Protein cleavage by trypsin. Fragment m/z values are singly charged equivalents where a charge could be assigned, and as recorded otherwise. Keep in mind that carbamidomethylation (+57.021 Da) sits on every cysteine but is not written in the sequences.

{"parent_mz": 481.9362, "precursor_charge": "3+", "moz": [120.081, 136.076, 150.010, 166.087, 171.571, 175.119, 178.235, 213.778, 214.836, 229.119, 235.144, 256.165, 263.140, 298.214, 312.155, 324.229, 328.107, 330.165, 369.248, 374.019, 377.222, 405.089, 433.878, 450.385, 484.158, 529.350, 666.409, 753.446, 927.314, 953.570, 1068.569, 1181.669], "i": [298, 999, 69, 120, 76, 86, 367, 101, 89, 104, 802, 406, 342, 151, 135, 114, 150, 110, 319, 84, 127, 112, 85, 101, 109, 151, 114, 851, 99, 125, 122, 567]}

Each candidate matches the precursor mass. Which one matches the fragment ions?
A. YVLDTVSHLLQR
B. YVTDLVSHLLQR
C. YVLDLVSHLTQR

Final answer: A, YVLDTVSHLLQR.

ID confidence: 99%
Fragment assignments:
  136.08 imm Y
  175.12 y1
  229.12 LD internal
  235.14 a2
  263.14 b2
  312.16 LDT-H2O internal
  330.17 LDT internal
  377.22 y6++
  529.35 y4
  666.41 y5
  753.45 y6
  953.57 y8
  1068.57 y9
  1181.67 y10